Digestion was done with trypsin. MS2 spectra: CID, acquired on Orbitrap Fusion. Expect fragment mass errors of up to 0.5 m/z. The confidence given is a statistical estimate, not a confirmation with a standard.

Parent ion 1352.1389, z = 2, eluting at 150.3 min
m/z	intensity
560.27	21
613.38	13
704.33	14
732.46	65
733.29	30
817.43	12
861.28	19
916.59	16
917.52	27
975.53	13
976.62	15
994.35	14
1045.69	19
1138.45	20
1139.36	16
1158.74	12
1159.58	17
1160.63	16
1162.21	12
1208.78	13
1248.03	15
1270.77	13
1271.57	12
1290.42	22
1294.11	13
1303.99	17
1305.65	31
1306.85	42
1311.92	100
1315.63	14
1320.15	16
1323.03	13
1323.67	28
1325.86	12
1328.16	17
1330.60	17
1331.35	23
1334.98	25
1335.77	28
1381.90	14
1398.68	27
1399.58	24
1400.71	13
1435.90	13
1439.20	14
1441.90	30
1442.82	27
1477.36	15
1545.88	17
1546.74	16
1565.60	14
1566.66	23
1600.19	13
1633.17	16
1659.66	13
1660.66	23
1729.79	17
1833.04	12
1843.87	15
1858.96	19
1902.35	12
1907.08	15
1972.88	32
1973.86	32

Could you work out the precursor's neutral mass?
2702.263 Da, where the mass equals 2 times (m/z − 1.00728).

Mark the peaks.
| m/z | ion |
|---|---|
| 704.33 | y6 |
| 817.43 | y7 |
| 916.59 | y8 |
| 1045.69 | y9 |
| 1158.74 | y10 |
| 1305.65 | y11 |
| 1565.60 | y13 |
| 560.27 | b3 |
| 732.46 | b5 |
| 861.28 | b6 |
| 975.53 | b7 |
| 1138.45 | b8 |
| 1398.68 | b10 |
| 733.29 | b5 isotope |
| 1139.36 | b8 isotope |
| 1399.58 | b10 isotope |

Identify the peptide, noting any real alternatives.
* [+229.1629]-NSEGDENYMEFLEVLTEGLER - 99%

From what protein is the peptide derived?
Solute carrier family 12 member 4 (SLC12A4, Q9UP95), residues 1049 to 1069.

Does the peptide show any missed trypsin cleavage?
It has none.

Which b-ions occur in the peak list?
b3, b5, b6, b7, b8 and b10.

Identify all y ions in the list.
y6, y7, y8, y9, y10, y11 and y13.